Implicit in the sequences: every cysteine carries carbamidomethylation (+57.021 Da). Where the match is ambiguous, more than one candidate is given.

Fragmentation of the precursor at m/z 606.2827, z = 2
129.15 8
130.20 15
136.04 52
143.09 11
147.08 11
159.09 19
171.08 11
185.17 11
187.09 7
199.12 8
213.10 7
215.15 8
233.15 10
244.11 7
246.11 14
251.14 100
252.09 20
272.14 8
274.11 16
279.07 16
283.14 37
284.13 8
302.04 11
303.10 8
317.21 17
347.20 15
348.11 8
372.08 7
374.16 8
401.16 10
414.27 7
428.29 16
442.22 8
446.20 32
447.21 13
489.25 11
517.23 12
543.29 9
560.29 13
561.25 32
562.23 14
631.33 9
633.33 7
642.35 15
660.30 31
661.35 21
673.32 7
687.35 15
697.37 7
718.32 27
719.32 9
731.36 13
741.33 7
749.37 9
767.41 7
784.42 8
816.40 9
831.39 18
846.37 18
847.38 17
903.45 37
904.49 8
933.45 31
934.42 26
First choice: DYSWVDEGIK, probability 99%
Explained intensity: 42%
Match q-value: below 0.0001
Species: Trichodesmium erythraeum
Neutral mass: 1210.551 Da
Order not shown by the fragments: D1-Y2, G8-I9
What each peak is: 251.14 = a(2), 136.04 = imm(Y), 446.20 = y(4), 561.25 = y(5), 933.45 = y(8), 660.30 = y(6), 159.09 = imm(W), 846.37 = y(7), 317.21 = y(3), 279.07 = b(2), 642.35 = y(6)-H2O, 562.23 = y(5) isotope, 447.21 = y(4) isotope, 147.08 = y(1), 543.29 = y(5)-H2O, 129.15 = y(1)-H2O, 633.33 = b(5)-H2O

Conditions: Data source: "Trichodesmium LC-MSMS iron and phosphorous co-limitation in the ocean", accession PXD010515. The sample analysed here came from Trichodesmium erythraeum IMS101. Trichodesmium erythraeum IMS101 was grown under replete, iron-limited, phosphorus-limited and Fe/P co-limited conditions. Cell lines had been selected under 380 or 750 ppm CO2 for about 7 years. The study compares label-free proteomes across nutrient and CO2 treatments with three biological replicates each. Conditions of this sample: strain: IMS101. Digested with trypsin. The instrument in this experiment was Orbitrap Fusion. Fragment m/z values are accurate only to about 0.5.